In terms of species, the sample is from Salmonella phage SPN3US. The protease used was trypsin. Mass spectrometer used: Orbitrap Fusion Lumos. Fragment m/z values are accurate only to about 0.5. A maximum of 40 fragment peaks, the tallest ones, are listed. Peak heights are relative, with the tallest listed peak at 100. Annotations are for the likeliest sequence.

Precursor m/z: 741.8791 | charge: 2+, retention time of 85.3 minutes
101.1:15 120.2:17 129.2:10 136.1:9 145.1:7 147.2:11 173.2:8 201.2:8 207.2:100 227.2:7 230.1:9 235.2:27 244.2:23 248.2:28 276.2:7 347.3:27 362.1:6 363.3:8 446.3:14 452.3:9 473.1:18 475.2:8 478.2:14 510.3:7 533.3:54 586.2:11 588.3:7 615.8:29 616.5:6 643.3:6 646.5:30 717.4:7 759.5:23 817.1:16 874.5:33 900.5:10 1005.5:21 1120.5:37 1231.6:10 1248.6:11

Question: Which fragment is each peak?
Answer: 147.2 = y1, 248.2 = y2, 347.3 = y3, 446.3 = y4, 533.3 = y5, 646.5 = y6, 759.5 = y7, 874.5 = y8, 1005.5 = y9, 1120.5 = y10, 1248.6 = y11, 235.2 = b2, 363.3 = b3, 478.2 = b4, 129.2 = y1-H2O, 230.1 = y2-H2O, 1231.6 = y11-NH3, 207.2 = a2, 120.2 = immonium F

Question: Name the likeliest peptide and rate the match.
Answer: SFQDMDLISVVTK (very strong, 99%)

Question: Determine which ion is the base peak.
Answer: m/z: 207.2 | Ion: a2 | Description: the first 2 residues (SF), charge 1+, minus CO

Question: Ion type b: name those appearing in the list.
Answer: b2, b3 and b4.

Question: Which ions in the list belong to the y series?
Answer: y1, y2, y3, y4, y5, y6, y7, y8, y9, y10 and y11.

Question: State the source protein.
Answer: Uncharacterized protein (SPN3US_0022, G5DEB5), residues 483 to 495.